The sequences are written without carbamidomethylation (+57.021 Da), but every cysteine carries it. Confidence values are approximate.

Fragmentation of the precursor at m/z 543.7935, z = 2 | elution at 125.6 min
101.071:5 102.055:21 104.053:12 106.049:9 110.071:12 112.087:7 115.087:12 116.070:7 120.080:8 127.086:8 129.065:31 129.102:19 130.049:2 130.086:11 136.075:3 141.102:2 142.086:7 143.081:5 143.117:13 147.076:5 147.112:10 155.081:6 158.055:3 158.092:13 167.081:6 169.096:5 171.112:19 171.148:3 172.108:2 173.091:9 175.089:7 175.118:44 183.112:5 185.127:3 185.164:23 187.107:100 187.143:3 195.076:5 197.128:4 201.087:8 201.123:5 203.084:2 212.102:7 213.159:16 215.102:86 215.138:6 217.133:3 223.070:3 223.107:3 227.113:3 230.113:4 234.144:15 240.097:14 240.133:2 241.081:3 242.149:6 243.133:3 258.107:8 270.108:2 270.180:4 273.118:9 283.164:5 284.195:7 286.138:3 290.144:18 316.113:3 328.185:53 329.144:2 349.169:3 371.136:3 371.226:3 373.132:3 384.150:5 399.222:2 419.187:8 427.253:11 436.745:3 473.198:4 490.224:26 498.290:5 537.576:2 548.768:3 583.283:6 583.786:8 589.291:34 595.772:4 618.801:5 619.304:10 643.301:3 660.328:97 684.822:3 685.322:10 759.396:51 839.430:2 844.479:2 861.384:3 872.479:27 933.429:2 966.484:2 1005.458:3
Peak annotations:
y1 +R 175.118
y2 +D 290.144
y3 +E 419.187
y4 +A 490.224
y5 +V 589.291
y6 +A 660.328
y7 +V 759.396
y8 +L 872.479
y8++ 436.745
b2 +DV 215.102
b3 +L 328.185
b4 +V 427.253
b5 +A 498.290
y1-NH3 158.092
y2-NH3 273.118
y4-NH3 473.198
y6-NH3 643.301
a2 187.107
internal-VA-CO 143.117
internal-VA 171.112
internal-AE-CO 173.091
internal-VL-CO 185.164
internal-AE 201.087
internal-VL 213.159
internal-AVA 242.149
internal-VAV 270.180
internal-LVA 284.195
internal-AED 316.113
imm. E 102.055
imm. R-NH3 112.087
Call: DVLVAVAEDR
Confidence in the match: secure, 99%
Mass error: +0.7 ppm | Cleavages seen: 8 of 9 | Species: Brugia malayi | Precursor neutral mass: 1085.572 Da

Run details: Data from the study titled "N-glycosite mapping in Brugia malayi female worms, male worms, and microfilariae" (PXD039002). Sample from Brugia malayi. Conditions of this sample: material: whole worms; time: adult male; treatment: PNGase F deglycosylation in 18O water; extract: total tryptic peptides (no enrichment). Protease for the digest: trypsin. Acquisition instrument: Q Exactive.